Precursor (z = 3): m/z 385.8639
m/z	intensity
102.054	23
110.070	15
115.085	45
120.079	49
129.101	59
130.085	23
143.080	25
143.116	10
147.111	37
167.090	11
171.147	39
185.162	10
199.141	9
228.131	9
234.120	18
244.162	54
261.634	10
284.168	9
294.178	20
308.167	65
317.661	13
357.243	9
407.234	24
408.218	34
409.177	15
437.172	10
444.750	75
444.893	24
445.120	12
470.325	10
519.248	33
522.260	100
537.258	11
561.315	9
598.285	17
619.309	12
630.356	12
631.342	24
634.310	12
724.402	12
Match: [+57.0215]-LHVDPENFK, probability 60%; LH[+57.0215]VDPENFK, probability 10%
Same sequence; the site is what is uncertain.
Measured neutral mass: 1154.570 Da
Peak assignments for the leading candidate:
102.054: immonium E
110.070: immonium H
120.079: immonium F
129.101: y1-H2O
130.085: y1-NH3
143.116: a1
147.111: y1
261.634: b4++
294.178: y2
308.167: b2
317.661: y5++
407.234: b3
408.218: y3
519.248: y4-H2O
522.260: b4
537.258: y4
619.309: b5
634.310: y5

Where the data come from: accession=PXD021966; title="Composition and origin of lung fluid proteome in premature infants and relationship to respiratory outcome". Origin (species): Homo sapiens. The sample: material: blood plasma; clinical group: intubated premature infant with lung injury. Digestion enzyme: trypsin. The peptide ions were fragmented by HCD; the mass spectrometer was Q Exactive.